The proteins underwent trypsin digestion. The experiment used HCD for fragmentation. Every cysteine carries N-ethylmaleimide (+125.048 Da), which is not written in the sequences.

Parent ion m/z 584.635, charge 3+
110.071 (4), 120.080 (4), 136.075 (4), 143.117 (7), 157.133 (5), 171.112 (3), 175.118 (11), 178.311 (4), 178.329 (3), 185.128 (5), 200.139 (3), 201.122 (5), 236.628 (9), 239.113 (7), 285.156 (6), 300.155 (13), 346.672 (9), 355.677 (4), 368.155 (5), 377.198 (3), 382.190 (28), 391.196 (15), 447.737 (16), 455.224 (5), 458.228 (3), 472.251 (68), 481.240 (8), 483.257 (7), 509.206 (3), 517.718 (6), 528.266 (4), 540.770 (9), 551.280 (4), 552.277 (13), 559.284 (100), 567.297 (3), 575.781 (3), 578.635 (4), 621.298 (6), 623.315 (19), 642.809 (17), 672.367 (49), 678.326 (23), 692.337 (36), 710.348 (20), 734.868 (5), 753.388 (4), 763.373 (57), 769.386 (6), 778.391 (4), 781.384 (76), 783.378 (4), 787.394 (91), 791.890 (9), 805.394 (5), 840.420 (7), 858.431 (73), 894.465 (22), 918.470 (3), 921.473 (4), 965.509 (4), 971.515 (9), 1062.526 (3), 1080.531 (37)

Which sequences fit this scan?
THELAASALADLSPAER - 99%

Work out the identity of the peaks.
110.071: immonium H, 157.133: internal LA-CO, 175.118: y1, 185.128: internal LA, 201.122: internal LS, 236.628: y4(2+), 239.113: b2, 300.155: internal LAD, 346.672: b7-H2O(2+), 355.677: b7(2+), 368.155: b3, 382.190: b8-H2O(2+), 391.196: b8(2+), 447.737: b9(2+), 455.224: y4-NH3, 472.251: y4, 481.240: b4, 483.257: b10(2+), 540.770: b11(2+), 552.277: b5, 559.284: y5, 578.635: precursor-H2O(3+), 623.315: b6, 672.367: y6, 692.337: b7-H2O, 710.348: b7, 753.388: a8, 763.373: b8-H2O, 769.386: y7-H2O, 781.384: b8, 787.394: y7, 840.420: y8-H2O, 858.431: y8, 894.465: b9, 965.509: b10, 971.515: y9, 1062.526: b11-H2O, 1080.531: b11